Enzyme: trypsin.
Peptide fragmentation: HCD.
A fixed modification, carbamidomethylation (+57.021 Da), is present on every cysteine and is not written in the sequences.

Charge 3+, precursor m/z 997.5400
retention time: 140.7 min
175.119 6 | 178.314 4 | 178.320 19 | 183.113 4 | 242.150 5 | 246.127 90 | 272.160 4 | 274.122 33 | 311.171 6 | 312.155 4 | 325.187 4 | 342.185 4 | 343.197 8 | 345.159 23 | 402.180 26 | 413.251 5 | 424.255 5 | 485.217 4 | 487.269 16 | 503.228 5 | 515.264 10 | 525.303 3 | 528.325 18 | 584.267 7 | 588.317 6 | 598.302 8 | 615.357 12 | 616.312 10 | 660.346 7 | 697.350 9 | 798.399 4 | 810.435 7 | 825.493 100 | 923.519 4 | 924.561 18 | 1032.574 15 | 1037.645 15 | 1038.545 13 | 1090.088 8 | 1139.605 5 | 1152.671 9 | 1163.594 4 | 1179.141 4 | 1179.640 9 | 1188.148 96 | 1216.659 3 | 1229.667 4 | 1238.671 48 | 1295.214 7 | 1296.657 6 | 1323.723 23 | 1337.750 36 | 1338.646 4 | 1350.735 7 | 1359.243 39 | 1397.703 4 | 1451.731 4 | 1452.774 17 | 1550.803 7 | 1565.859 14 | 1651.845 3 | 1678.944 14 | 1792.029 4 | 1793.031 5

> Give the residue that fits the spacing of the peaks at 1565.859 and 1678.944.
The observed gap, 113.085, agrees with the residue mass of leucine or isoleucine (L/I), 113.084.

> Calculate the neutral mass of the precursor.
2989.598 Da, from (m/z − 1.00728) × 3.

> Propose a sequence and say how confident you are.
CIAGLTPVDSGQILLDGQDIVPLSPQKR
Assignment confidence: almost certain, 99%
Other contenders: none found

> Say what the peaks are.
175.119 is y1, 242.150 is int. QI, 246.127 is a2, 272.160 is int. GLT, 274.122 is b2, 312.155 is int. PVD, 343.197 is int. AGLT, 345.159 is b3, 402.180 is b4, 413.251 is y7^2+, 487.269 is a5, 515.264 is b5, 528.325 is y4, 584.267 is int. PVDSGQ, 588.317 is a6, 598.302 is b6-H2O, 615.357 is y5, 616.312 is b6, 825.493 is y7, 924.561 is y8, 1032.574 is y19^2+, 1037.645 is y9, 1090.088 is y20^2+, 1152.671 is y10, 1179.141 is y22-H2O^2+, 1179.640 is y22-NH3^2+, 1188.148 is y22^2+, 1229.667 is y23-H2O^2+, 1238.671 is y23^2+, 1295.214 is y24^2+, 1323.723 is y25^2+, 1337.750 is y12, 1350.735 is y26-NH3^2+, 1359.243 is y26^2+, 1452.774 is y13, 1565.859 is y14, 1678.944 is y15, 1792.029 is y16, 1793.031 is y16 M+1